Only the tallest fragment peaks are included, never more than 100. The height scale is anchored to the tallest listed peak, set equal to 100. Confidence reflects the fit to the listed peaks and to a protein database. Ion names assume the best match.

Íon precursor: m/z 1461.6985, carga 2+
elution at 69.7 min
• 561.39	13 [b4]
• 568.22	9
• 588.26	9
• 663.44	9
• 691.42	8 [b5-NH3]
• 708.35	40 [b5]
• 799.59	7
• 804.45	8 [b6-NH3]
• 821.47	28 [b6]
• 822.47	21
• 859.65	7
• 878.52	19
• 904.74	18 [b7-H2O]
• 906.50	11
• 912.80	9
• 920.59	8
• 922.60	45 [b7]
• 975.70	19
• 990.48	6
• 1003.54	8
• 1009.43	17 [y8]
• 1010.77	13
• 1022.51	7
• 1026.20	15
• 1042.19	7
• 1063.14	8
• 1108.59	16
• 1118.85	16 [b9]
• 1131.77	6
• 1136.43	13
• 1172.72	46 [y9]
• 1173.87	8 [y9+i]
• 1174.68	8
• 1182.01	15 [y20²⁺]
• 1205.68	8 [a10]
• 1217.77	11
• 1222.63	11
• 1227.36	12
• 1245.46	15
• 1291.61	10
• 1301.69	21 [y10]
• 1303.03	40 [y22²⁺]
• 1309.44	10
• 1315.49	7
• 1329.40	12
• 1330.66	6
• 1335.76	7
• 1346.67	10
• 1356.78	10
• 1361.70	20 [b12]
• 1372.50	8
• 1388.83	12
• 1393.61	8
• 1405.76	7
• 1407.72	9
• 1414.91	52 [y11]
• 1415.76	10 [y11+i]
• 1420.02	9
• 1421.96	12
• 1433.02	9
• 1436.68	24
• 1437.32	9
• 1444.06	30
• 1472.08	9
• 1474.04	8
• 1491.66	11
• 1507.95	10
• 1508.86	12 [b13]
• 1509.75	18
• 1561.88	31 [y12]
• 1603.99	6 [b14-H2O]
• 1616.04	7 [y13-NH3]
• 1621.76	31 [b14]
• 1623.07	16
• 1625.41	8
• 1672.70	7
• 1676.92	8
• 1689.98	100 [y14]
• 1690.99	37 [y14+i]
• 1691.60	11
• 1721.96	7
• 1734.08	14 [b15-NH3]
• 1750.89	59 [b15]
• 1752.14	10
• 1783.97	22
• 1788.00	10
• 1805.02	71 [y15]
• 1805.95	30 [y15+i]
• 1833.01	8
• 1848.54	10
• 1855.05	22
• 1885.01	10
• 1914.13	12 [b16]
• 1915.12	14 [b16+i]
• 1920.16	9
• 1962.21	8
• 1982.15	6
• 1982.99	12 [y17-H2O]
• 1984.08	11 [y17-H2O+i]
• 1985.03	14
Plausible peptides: {"[Carbamidomethyl]-FNIEFITPVDGAFLEYEQQSENFK": "75%"}
Precursor neutral mass: 2921.382 Da

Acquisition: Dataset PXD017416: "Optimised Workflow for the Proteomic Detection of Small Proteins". organism=Bacillus subtilis subsp. subtilis str. 168. Experimental condition: strain: 168 trp+; material: cells (intracellular proteins); extract: Lys-C digest; method: LTQ Orbitrap Elite, CID. How were the ions fragmented? By CID. Fragment masses are of low resolution, good to about 0.5 m/z.